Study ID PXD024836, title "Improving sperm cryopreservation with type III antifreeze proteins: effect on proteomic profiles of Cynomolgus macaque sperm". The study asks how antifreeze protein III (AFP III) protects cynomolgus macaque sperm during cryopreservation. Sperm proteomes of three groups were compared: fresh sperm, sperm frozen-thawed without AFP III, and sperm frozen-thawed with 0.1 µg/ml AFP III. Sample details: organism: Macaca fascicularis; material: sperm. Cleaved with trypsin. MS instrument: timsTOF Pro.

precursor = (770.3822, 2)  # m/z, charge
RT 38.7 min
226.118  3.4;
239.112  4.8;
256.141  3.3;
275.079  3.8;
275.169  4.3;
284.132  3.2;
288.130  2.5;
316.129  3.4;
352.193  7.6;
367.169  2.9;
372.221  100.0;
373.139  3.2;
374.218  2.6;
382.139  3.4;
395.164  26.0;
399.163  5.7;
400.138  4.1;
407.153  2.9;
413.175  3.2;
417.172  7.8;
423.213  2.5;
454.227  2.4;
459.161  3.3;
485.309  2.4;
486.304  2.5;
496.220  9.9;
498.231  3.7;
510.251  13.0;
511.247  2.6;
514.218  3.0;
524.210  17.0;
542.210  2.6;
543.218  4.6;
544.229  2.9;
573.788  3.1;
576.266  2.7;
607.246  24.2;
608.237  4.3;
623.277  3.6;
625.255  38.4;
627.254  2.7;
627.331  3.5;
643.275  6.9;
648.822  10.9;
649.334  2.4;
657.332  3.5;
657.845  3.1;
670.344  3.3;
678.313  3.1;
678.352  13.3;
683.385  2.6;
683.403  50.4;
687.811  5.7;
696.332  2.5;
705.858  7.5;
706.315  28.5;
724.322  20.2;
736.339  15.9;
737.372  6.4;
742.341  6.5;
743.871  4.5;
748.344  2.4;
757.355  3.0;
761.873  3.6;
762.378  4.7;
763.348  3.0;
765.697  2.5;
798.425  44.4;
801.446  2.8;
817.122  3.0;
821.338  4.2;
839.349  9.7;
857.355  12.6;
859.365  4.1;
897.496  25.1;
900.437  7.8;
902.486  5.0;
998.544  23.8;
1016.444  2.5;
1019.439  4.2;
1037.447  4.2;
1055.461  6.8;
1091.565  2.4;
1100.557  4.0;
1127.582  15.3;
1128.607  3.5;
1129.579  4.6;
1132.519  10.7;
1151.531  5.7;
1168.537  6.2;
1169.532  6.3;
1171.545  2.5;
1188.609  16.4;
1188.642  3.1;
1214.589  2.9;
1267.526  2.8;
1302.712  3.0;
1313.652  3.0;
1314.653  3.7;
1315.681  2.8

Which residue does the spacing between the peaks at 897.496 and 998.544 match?
Subtraction gives 101.048, which matches the residue mass of threonine (T) (101.048).

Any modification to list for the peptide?
None to report.

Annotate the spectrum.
[(226.118, "int(PQ)"), (275.169, "y_2"), (288.130, "int(WE-CO)"), (316.129, "int(WE)"), (372.221, "y_3"), (395.164, "b_3-H2O"), (399.163, "int(WET-H2O)"), (413.175, "b_3"), (417.172, "int(WET)"), (485.309, "y_4"), (524.210, "b_4-H2O"), (542.210, "b_4"), (625.255, "b_5-H2O"), (643.275, "b_5"), (648.822, "y_11-NH3^2"), (657.332, "y_11^2"), (683.403, "y_6"), (705.858, "y_12^2"), (724.322, "b_6-H2O"), (742.341, "b_6"), (761.873, "parent-NH3^2"), (762.378, "parent-NH3^2 isotope"), (798.425, "y_7"), (839.349, "b_7-H2O"), (857.355, "b_7"), (897.496, "y_8"), (998.544, "y_9"), (1037.447, "b_9-H2O"), (1055.461, "b_9"), (1127.582, "y_10"), (1168.537, "b_10"), (1169.532, "b_10 isotope"), (1313.652, "y_11"), (1314.653, "y_11 isotope")]

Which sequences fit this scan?
EPWETVDPTIPQK
Estimated confidence: very high
Not ruled out: none in contention

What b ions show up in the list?
b3, b4, b5, b6, b7, b9 and b10.

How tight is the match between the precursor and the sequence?
The calculated m/z equals 770.3881; accordingly, the error equals -7.7 ppm.

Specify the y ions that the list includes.
y2, y3, y4, y6, y7, y8, y9, y10, y11 and y12.